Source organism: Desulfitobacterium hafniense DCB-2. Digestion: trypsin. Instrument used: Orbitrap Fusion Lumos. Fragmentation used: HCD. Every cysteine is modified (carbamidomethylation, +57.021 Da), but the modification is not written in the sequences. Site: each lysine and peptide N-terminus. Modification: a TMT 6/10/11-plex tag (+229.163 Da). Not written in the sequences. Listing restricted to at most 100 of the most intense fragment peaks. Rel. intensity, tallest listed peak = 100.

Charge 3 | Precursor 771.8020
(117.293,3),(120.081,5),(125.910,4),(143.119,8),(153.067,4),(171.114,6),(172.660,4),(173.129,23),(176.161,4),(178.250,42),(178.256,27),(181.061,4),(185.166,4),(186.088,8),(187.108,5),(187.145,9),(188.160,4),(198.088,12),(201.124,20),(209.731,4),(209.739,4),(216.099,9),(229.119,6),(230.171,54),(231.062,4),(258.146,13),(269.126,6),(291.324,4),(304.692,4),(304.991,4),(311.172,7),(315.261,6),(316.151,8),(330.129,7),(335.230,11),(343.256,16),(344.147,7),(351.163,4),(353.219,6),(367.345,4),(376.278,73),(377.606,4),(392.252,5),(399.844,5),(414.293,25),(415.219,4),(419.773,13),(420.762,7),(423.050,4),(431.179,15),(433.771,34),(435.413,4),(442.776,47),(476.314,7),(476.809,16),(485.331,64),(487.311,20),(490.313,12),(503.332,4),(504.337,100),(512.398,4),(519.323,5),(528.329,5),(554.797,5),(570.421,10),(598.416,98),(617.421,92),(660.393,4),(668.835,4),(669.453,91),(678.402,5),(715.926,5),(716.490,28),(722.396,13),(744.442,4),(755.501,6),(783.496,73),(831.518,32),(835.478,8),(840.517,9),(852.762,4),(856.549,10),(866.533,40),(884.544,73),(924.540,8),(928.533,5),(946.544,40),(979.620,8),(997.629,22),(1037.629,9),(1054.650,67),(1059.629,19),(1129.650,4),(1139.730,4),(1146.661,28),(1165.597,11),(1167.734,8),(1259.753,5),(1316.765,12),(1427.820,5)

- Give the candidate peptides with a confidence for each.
  #1 IAALANTLGISLDDVIQK, 99%

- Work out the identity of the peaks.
  143.119 internal LG-28
171.114 internal LG
173.129 internal IS-28
186.088 internal AN
198.088 internal NT-18
201.124 internal IS
216.099 internal NT
229.119 internal LD
230.171 whole tag
231.062 internal DD
258.146 internal GIS
315.261 a1
316.151 internal SLD
330.129 internal DDV
343.256 b1
344.147 internal LDD
376.278 y1
414.293 b2
431.179 internal SLDD
485.331 b3
487.311 y2-17
504.337 y2
570.421 a4
598.416 b4
617.421 y3
669.453 b5
716.490 y4
755.501 a6
783.496 b6
831.518 y5
856.549 a7
866.533 b7-18
884.544 b7
928.533 y6-18
946.544 y6
979.620 b8-18
997.629 b8
1037.629 b9-17
1054.650 b9
1059.629 y7
1146.661 y8
1167.734 b10
1259.753 y9
1316.765 y10